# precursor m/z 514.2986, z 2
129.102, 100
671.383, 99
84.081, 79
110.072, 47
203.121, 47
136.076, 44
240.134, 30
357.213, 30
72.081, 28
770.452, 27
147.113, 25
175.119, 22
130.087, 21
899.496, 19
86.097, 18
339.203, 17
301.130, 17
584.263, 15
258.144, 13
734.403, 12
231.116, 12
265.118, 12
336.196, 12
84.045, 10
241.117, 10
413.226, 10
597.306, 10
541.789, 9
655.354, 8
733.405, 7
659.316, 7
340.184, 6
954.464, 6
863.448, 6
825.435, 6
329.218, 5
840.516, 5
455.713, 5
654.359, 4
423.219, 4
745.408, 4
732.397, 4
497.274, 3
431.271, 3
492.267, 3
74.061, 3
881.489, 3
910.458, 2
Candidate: KEVPASIQR, probability 0.98
PTMs: none
Theoretical neutral mass: 1026.5822 Da
Error: +0.4 ppm
Cleavages seen: 4 of 8
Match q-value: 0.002
Protein match: G2 and S phase-expressed protein 1 (Gtse1, Q8R080)
Protein's organism: Mus musculus
Neutral mass: 1026.583 Da
Peak assignments:
72.08  V immonium
84.05  E-H2O immonium
84.08  K-NH3 immonium
86.10  L/I immonium
175.12  y1
240.13  b2-H2O
241.12  b2-NH3
258.14  b2
329.22  a3
336.20  y6^2
339.20  b3-H2O
340.18  b3-NH3
357.21  b3
497.27  int PASIQ
654.36  y6-NH3
671.38  y6
770.45  y7
881.49  y8-H2O
899.50  y8

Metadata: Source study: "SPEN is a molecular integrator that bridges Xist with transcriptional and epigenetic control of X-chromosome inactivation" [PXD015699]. Source organism: Mus musculus. Experimental condition: material: nuclear extract; extract: GFP-trap immunoprecipitate. Digestion of the proteins employed trypsin. The spectra come from Q Exactive HF-X, and fragmentation was by HCD.